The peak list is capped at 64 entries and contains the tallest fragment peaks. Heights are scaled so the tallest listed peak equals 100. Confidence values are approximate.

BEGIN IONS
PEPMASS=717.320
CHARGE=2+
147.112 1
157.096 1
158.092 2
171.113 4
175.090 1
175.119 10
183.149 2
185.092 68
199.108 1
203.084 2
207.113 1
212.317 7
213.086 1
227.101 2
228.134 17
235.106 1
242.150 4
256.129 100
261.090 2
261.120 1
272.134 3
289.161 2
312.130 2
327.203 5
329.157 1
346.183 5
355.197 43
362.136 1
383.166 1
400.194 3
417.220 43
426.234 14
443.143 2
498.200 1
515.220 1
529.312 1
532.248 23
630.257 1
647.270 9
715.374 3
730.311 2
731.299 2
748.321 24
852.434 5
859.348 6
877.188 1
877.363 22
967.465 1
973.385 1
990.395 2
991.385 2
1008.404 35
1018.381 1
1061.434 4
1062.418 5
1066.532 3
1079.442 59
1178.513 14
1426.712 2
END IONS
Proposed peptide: [Acetyl]-AAAVAMETDDAGNR
Estimated confidence: high
Lower-ranked matches: -
Mods: acetylation on the N-terminus; Formula: C56H92N18O24S; Cleavages seen: 12 of 13; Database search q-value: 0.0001; Observed mass: 1432.625 Da; Order taken from the database: A1-A2
Ion assignments: {"a2": 157.096, "y1-NH3": 158.092, "int AV": 171.113, "int AM-CO": 175.090, "y1": 175.119, "b2": 185.092, "int AM": 203.084, "a3": 228.134, "int AAV": 242.150, "b3": 256.129, "int ME": 261.090, "y2-NH3": 272.134, "y2": 289.161, "a4": 327.203, "y3-NH3": 329.157, "y3": 346.183, "b4": 355.197, "int MET": 362.136, "y4-NH3": 400.194, "y4": 417.220, "b5": 426.234, "y5-NH3": 515.220, "y5": 532.248, "y6": 647.270, "y7-H2O": 730.311, "y7-NH3": 731.299, "y7": 748.321, "y8-H2O": 859.348, "y8": 877.363, "y9-H2O": 990.395, "y9-NH3": 991.385, "y9": 1008.404, "y10-H2O": 1061.434, "y10-NH3": 1062.418, "y10": 1079.442, "y11": 1178.513}

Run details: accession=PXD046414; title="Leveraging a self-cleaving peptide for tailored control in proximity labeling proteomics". Sample: Homo sapiens. Conditions of this sample: material: cells; extract: streptavidin pull-down of biotinylated proteins. Enzyme: trypsin. Instrument for these spectra: Q Exactive HF. Fragments with a clear isotope pattern were recalculated as singly charged ions.